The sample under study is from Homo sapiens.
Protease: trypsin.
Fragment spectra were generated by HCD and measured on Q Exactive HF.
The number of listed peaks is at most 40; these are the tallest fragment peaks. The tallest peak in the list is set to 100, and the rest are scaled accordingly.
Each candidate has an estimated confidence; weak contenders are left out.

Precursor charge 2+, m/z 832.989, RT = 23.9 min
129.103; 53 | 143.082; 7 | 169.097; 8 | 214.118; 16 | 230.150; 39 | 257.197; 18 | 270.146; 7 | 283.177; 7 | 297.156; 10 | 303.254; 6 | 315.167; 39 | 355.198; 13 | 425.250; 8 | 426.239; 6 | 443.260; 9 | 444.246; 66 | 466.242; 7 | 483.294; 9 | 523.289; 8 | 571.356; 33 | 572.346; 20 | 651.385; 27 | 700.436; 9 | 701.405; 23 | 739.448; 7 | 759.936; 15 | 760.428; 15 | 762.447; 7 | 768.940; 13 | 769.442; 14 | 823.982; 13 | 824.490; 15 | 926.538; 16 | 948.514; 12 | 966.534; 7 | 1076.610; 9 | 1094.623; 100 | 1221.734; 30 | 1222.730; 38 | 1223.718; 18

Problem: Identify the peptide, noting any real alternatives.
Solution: AAATKKPAPEKKPAEK (0.99)

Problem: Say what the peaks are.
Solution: 129.10 (y1-H2O); 143.08 (b2); 169.10 (int PA); 214.12 (b3); 230.15 (int TK); 257.20 (int KK); 297.16 (b4-H2O); 315.17 (b4); 355.20 (int PEK); 425.25 (b5-H2O); 426.24 (b5-NH3); 443.26 (b5); 444.25 (y4); 483.29 (int PEKK); 523.29 (int PAPEK); 571.36 (b6); 572.35 (y5); 651.39 (b7-NH3); 700.44 (y6); 739.45 (b8); 759.94 (b15^2); 823.98 (parent-H2O^2); 824.49 (parent-H2O^2 M+1); 926.54 (y8); 948.51 (b10-NH3); 1076.61 (b11-NH3); 1094.62 (y10); 1221.73 (b12); 1222.73 (b12 M+1)

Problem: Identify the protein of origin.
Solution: Large ribosomal subunit protein uL4 (RPL4, P36578), residues 401 to 416.

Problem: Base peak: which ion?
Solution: The signal at m/z 1094.623 corresponds to y10, namely the last 10 residues (PAPEKKPAEK), charge 1+.